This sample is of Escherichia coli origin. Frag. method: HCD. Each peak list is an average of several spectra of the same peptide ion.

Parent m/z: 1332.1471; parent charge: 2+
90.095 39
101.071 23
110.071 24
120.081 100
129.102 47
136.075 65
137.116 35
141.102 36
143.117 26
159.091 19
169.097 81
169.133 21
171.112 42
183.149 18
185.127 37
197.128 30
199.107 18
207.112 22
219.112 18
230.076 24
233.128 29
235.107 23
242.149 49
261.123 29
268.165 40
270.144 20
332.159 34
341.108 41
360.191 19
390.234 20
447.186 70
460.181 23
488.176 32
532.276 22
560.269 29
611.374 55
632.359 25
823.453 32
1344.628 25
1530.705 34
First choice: ENN[Deamidated]FALPAVN[Deamidated]CVGTDSINAVLETAAK (doubtful, 20%); or EN[Deamidated]NFALPAVN[Deamidated]CVGTDSINAVLETAAK (doubtful, 20%); or ENN[Deamidated]FALPAVNCVGTDSIN[Deamidated]AVLETAAK (doubtful, 10%); or EN[Deamidated]NFALPAVNCVGTDSIN[Deamidated]AVLETAAK (doubtful, 10%)
Positional isomers that this scan does not fully resolve.
Annotation, taking the likeliest candidate: 120.081 imm(F), 129.102 y(1)-H2O, 341.108 b(3)-H2O, 390.234 y(4), 488.176 b(4)-H2O, 632.359 y(6)